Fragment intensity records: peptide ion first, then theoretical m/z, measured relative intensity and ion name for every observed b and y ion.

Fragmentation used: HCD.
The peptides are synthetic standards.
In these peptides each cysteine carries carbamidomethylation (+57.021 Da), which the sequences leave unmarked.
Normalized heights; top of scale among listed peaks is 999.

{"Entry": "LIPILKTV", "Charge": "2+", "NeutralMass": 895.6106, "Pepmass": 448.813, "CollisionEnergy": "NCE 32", "mzs": [118.086,219.134,227.175,324.228,335.729,347.229,460.313,573.397,670.450], "intensities": [40,60,180,250,999,240,320,150,440], "ann": ["y(1)","y(2)","b(2)","b(3)","y(6)^2+","y(3)","y(4)","y(5)","y(6)"]}

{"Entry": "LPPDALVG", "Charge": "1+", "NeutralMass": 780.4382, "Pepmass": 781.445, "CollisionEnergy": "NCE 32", "mzs": [175.108,211.144,308.197,423.224,494.261,571.309,607.345,668.361,706.413], "intensities": [20,270,20,50,779,80,480,999,300], "ann": ["y(2)","b(2)","b(3)","b(4)","b(5)","y(6)","b(6)","y(7)","b(7)"]}

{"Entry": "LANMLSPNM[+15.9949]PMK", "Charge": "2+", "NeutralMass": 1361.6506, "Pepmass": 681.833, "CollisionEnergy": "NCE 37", "mzs": [147.113,185.128,299.171,367.172,430.212,522.241,636.284,733.337,820.369,933.453,1064.494,1178.537], "intensities": [110,420,999,50,60,170,60,470,509,220,50,40], "ann": ["y(1)","b(2)","b(3)","y(6)^2+","b(4)","y(4)","y(5)","y(6)","y(7)","y(8)","y(9)","y(10)"]}

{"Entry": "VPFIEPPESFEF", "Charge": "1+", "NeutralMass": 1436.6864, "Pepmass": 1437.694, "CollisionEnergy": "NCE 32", "mzs": [197.128,344.197,457.281,586.324,683.376,755.325,852.377], "intensities": [50,100,50,70,20,110,999], "ann": ["b(2)","b(3)","b(4)","b(5)","b(6)","y(6)","y(7)"]}

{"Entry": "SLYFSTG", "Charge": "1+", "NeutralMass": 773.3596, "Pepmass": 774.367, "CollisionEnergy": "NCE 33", "mzs": [177.087,201.123,264.119,364.187,411.187,511.255,598.287], "intensities": [300,919,140,999,50,70,30], "ann": ["y(2)","b(2)","y(3)","b(3)","y(4)","b(4)","b(5)"]}

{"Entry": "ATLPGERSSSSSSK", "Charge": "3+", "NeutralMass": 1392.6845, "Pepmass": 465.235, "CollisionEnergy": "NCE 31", "mzs": [147.113,173.092,234.145,321.177,408.209,506.239,554.765,611.307,661.831,1108.523], "intensities": [50,60,30,10,10,80,999,200,40,10], "ann": ["y(1)","b(2)","y(2)","y(3)","y(4)","y(10)^2+","y(11)^2+","y(12)^2+","y(13)^2+","y(11)"]}

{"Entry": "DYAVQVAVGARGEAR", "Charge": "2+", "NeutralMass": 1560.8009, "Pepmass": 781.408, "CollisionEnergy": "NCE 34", "mzs": [175.119,246.156,279.098,350.135,432.220,449.203,557.310,577.262,606.844,642.363,676.330,723.894,815.448,886.485,985.554,1113.612,1316.659], "intensities": [250,583,416,541,83,166,83,42,83,125,42,999,42,125,83,83,291], "ann": ["y(1)","y(2)","b(2)","b(3)","y(4)","b(4)","y(11)^2+","b(5)","y(12)^2+","y(13)^2+","b(6)","y(14)^2+","y(8)","y(9)","y(10)","y(11)","b(13)"]}

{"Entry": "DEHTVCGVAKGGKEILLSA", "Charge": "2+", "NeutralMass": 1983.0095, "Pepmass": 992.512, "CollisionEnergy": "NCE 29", "mzs": [290.171,382.136,483.183,582.252,734.846,742.282,791.388,847.930,898.372,904.472,934.999,947.988,969.409,1015.615,1086.652,1097.504,1402.772], "intensities": [50,290,310,220,180,110,390,709,210,999,110,450,120,80,80,70,60], "ann": ["y(3)","b(3)","b(4)","b(5)","b(14)^2+","b(6)","b(15)^2+","b(16)^2+","b(8)","b(17)^2+","y(18)^2+","b(18)^2+","b(9)","y(10)","y(11)","b(10)","y(14)"]}

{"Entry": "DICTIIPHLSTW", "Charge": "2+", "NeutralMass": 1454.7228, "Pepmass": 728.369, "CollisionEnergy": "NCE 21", "mzs": [205.097,229.118,306.145,389.149,393.177,490.197,506.261,603.281,614.313,643.320,716.365,740.373,853.457,966.541,1063.560,1067.588,1150.593,1227.619,1251.640], "intensities": [100,140,90,310,20,220,10,340,999,60,250,939,749,230,10,280,40,120,40], "ann": ["y(1)","b(2)","y(2)","b(3)","y(3)","b(4)","y(4)","b(5)","y(10)^2+","y(5)","b(6)","y(6)","y(7)","y(8)","b(9)","y(9)","b(10)","y(10)","b(11)"]}

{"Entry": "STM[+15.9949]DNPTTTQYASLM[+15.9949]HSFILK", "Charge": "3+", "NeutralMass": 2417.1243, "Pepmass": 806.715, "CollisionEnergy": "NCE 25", "mzs": [147.113,189.087,260.197,451.149,565.192,777.903,828.427,878.951,927.477,984.498,1042.012,1091.592,1115.530,1162.629], "intensities": [39,39,39,59,98,59,78,59,999,176,235,39,118,39], "ann": ["y(1)","b(2)","y(2)","b(4)","b(5)","y(13)^2+","y(14)^2+","y(15)^2+","y(16)^2+","y(17)^2+","y(18)^2+","y(9)","y(19)^2+","y(10)"]}

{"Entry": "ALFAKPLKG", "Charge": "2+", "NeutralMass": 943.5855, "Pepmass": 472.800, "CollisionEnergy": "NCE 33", "mzs": [185.128,204.134,271.687,307.205,317.218,332.197,380.739,403.234,414.271,437.281,542.366,613.403,628.382,741.466,760.472,873.556], "intensities": [430,330,20,20,60,150,440,30,999,160,330,470,20,20,899,40], "ann": ["b(2)","y(2)","y(5)^2+","y(6)^2+","y(3)","b(3)","y(7)^2+","b(4)","y(4)","y(8)^2+","y(5)","y(6)","b(6)","b(7)","y(7)","y(8)"]}